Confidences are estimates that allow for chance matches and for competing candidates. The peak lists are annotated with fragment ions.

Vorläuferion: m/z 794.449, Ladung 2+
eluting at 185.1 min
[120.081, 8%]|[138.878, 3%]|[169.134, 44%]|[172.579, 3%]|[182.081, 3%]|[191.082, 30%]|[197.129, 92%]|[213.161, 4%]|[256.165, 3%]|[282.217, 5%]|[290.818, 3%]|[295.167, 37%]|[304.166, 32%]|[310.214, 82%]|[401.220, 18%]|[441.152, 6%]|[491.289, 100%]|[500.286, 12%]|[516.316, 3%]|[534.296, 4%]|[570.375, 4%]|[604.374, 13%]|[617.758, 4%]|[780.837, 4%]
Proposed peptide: no reliable match
Observed mass: 1586.883 Da

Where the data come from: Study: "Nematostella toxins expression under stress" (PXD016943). Organism of origin: Nematostella vectensis. The sample: material: whole polyps (3 females pooled); strain: North Carolina population; treatment: control (20 °C, normal conditions). Digestion protease: trypsin. Instrument = Q Exactive; fragmentation = HCD.